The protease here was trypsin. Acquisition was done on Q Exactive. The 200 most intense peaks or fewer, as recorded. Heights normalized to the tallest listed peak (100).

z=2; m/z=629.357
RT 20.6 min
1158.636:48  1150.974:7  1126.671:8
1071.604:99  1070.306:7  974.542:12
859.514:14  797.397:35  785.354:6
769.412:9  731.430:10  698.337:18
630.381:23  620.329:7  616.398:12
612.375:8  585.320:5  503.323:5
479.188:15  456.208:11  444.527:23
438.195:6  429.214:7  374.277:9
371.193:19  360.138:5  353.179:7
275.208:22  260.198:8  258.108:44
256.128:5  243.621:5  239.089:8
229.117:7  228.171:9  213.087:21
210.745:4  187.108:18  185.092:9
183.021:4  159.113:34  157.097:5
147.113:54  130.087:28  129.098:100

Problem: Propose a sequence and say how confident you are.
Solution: VSPDKDLEVKK
Reliability: 99%

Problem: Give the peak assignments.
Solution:
  147.113 y1
  275.208 y2
  374.277 y3
  503.323 y4
  616.398 y5
  731.430 y6
  1071.604 y9
  1158.636 y10
  187.108 b2
  130.087 y1-NH3
  159.113 a2
  157.097 internal SP-CO
  185.092 internal SP
  213.087 internal PD
  228.171 internal VK
  229.117 internal DL
  456.208 internal PDKD
  698.337 internal PDKDLE

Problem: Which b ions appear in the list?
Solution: b2.

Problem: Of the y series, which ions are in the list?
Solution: y1, y2, y3, y4, y5, y6, y9 and y10.

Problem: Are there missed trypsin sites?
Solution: The enzyme failed to cut after K5 and K10, giving a count of 2.